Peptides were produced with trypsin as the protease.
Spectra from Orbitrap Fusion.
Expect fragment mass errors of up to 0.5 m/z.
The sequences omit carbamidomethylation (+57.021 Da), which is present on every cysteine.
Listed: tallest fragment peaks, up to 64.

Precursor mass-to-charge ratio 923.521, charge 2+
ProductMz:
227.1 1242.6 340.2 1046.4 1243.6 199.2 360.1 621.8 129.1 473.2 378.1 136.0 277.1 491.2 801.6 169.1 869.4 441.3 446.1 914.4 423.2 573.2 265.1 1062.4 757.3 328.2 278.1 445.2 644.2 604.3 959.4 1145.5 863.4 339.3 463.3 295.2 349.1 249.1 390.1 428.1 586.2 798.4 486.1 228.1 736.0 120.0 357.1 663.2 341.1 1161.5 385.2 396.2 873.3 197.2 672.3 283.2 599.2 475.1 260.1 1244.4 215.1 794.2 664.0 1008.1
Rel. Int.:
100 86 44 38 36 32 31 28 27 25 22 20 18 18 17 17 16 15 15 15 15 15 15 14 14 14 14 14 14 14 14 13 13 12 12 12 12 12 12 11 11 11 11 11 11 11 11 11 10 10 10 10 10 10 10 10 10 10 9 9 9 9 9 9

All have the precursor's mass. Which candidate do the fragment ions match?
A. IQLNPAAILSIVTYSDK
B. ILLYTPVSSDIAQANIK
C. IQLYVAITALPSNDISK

Best fit: B

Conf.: 99%
Fragment ions: 227.1: b2, 1242.6: y12, 340.2: b3, 1046.4: y10, 1243.6: y12 isotope, 199.2: a2, 621.8: y12++, 136.0: imm(Y), 869.4: b8-H2O, 914.4: prec-H2O++, 573.2: y5, 757.3: y7, 445.2: y4, 644.2: y6, 604.3: b5, 959.4: y9, 1145.5: y11, 428.1: y4-NH3, 586.2: b5-H2O, 357.1: y3-NH3, 672.3: y13++, 475.1: a4, 260.1: y2